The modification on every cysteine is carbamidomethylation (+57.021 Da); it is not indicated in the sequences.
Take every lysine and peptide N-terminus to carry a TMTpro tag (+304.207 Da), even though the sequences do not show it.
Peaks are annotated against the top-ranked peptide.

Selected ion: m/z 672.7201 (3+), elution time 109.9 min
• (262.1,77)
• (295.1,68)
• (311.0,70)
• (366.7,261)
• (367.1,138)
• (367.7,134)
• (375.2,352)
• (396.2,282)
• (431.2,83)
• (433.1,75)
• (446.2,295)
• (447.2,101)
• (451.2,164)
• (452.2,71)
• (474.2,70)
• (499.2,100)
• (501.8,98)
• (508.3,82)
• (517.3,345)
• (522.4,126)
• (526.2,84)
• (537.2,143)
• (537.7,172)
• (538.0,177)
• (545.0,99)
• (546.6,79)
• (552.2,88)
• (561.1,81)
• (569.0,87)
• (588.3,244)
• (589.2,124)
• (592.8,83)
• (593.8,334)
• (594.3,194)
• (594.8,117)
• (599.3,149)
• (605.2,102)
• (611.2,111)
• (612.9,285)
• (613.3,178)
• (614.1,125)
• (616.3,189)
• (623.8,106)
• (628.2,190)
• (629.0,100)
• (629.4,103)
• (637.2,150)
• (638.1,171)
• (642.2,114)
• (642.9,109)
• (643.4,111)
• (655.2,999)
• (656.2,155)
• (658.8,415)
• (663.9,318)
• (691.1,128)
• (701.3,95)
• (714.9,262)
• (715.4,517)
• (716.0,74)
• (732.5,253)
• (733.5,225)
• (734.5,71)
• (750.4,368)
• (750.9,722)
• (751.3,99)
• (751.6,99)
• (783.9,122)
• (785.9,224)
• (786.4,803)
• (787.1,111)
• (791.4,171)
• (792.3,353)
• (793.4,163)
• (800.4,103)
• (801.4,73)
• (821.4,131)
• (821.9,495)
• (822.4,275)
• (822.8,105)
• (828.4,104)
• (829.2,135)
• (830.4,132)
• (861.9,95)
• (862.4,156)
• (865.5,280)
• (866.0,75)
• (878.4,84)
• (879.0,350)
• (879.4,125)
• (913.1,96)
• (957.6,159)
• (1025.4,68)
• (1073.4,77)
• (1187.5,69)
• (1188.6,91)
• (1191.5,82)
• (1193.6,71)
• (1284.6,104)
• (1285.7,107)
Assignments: 375.2 (y3) | 446.2 (y4) | 447.2 (y4 isotope) | 508.3 (y10++) | 517.3 (y5) | 537.2 (b8++) | 588.3 (y6) | 589.2 (y6 isotope) | 593.8 (b9++) | 612.9 (y12++) | 658.8 (b10++) | 701.3 (y7) | 714.9 (b11++) | 750.9 (b12++) | 786.4 (b13++) | 792.3 (b5) | 793.4 (b5 isotope) | 821.9 (b14++)
Rank 1: ALDGMPLAIELAAASLR
Confidence in the match: very likely
Mods: only the fixed ones; Mass error: -1.2 ppm; Matched intensity: 32%; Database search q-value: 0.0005; Measured neutral mass: 2015.138 Da

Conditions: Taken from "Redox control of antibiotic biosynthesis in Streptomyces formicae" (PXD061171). The sample under study is from Streptomyces formicae. Conditions of this sample: material: whole-cell biomass; medium: SFM agar; time: 5 days growth. Proteolytic enzyme: trypsin. MS/MS on Orbitrap Eclipse, fragmentation by CID. Expect fragment mass errors of up to 0.5 m/z.